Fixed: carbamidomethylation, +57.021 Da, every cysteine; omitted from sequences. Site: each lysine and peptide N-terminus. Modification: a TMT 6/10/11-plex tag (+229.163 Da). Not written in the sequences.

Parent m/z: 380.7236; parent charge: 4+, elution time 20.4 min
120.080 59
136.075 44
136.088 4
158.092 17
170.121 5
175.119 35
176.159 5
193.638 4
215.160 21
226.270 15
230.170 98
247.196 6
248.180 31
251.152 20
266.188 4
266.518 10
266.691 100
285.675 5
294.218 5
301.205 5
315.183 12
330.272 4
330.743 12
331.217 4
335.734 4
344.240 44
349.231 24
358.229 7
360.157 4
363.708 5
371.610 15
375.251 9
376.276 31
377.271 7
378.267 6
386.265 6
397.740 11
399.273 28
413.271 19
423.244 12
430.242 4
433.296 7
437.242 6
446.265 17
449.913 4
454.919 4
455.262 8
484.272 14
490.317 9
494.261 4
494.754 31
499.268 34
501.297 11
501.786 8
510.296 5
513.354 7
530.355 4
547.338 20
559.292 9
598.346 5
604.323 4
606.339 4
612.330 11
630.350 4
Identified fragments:
ion	m/z
y1 +R	175.12
y2++ +K	266.69
y4++ +FD	397.74
y5++ +P	446.27
y6++ +Q	510.30
b1 +R	386.27
b1++	193.64
b2 +D	501.30
b2++	251.15
b3++ +Q	315.18
b4++ +P	363.71
b5++ +F	437.24
b6++ +D	494.75
y1-NH3	158.09
y6-NH3++	501.79
y7-NH3++	559.29
b2-NH3	484.27
b3-NH3	612.33
int(PFD)	360.16
imm. F	120.08
whole tag	230.17
Proposed peptide: RDQPFDKR (very strong)
Modifications: only the fixed ones
Molecular formula: C61[13C]8H112N18[15N]2O18
Error: -1.3 ppm
Intensity explained: 49%
Bond coverage: 7 of 7
Taxon: Homo sapiens
Precursor neutral mass: 1518.865 Da
Residues the ladder does not order: none

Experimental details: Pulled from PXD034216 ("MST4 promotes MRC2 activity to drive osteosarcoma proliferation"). The analysed material came from Homo sapiens. Sample details: strain: SaOS-2; material: osteosarcoma cells; tmt mix: MST4 overexpression and empty vector control, three replicates each. The proteins were cleaved with trypsin. Note that the data were acquired on Orbitrap Fusion with HCD fragmentation.